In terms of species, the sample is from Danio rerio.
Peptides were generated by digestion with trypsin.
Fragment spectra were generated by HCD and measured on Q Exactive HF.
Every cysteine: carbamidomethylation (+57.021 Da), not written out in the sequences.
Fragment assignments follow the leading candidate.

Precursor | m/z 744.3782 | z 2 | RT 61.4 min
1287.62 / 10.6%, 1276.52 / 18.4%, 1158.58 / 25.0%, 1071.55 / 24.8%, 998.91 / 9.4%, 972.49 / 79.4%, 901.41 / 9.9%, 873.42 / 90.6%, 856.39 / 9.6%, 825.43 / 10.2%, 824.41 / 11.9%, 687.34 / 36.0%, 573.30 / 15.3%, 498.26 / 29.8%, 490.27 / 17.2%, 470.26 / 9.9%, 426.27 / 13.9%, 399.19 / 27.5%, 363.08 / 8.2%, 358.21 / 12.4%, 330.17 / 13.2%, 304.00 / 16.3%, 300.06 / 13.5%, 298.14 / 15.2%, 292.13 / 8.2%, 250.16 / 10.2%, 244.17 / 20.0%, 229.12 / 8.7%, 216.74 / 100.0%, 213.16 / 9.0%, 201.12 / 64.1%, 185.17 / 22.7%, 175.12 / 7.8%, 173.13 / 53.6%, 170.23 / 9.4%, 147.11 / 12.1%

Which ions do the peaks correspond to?
147.11 [y1] | 173.13 [a2] | 201.12 [b2] | 244.17 [y2] | 330.17 [b3] | 358.21 [y3] | 399.19 [b4-H2O] | 498.26 [b5-H2O] | 573.30 [y5] | 687.34 [y6] | 856.39 [y7-NH3] | 873.42 [y7] | 972.49 [y8] | 1071.55 [y9] | 1158.58 [y10] | 1287.62 [y11]

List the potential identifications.
  SLESVVWNSQNPK (confidence 0.99)

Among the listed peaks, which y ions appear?
y1, y2, y3, y5, y6, y7, y8, y9, y10 and y11.

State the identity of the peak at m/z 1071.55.
The peak at m/z 1071.55 is y9: the last 9 residues (VVWNSQNPK), charge 1+.

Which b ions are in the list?
b2 and b3.

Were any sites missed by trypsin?
There are none.